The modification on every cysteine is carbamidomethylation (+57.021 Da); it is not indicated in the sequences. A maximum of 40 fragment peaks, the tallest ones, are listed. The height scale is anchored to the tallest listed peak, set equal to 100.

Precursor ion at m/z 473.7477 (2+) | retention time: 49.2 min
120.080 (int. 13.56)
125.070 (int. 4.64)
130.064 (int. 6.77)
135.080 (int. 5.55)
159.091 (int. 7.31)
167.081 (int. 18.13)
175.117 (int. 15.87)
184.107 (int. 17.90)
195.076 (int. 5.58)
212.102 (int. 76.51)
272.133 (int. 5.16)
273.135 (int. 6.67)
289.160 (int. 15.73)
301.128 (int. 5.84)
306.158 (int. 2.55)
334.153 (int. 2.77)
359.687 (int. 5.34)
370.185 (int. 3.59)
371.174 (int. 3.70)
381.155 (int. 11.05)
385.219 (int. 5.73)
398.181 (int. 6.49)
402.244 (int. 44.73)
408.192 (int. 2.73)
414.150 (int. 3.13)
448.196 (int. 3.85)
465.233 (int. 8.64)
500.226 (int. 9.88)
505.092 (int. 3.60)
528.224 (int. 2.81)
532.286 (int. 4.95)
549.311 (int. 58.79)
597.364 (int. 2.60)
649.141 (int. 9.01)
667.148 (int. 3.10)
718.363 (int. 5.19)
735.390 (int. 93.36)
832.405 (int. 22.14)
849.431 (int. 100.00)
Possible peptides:
  PNWFLNR (prob. 0.99)
Molecular formula: C45H63N13O10; Calculated monoisotopic mass: 945.4821 Da; Precursor error: -1.3 ppm; Share of listed intensity explained: 88%; Bonds covered: 6 of 6; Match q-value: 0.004; Protein's organism: Caenorhabditis elegans; Stretches of unproven order: none
Ions assigned:
- 120.080: immonium F
- 159.091: immonium W
- 175.117: y1
- 184.107: a2
- 195.076: b2-NH3
- 212.102: b2
- 272.133: y2-NH3
- 273.135: int NW-CO
- 289.160: y2
- 301.128: int NW
- 306.158: int WF-CO
- 334.153: int WF
- 359.687: y5-NH3 2+
- 370.185: a3
- 381.155: b3-NH3
- 385.219: y3-NH3
- 398.181: b3
- 402.244: y3
- 448.196: int NWF
- 465.233: precursor-NH3 2+
- 528.224: b4-NH3
- 532.286: y4-NH3
- 549.311: y4
- 718.363: y5-NH3
- 735.390: y5
- 832.405: y6-NH3
- 849.431: y6

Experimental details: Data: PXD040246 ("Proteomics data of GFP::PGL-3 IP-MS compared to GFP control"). Sample organism: Caenorhabditis elegans. Conditions of this sample: material: embryos; treatment: heat stress (26 °C); extract: GFP-Trap immunoprecipitation. Protease: trypsin. Fragmentation: HCD; instrument: Orbitrap Exploris 480.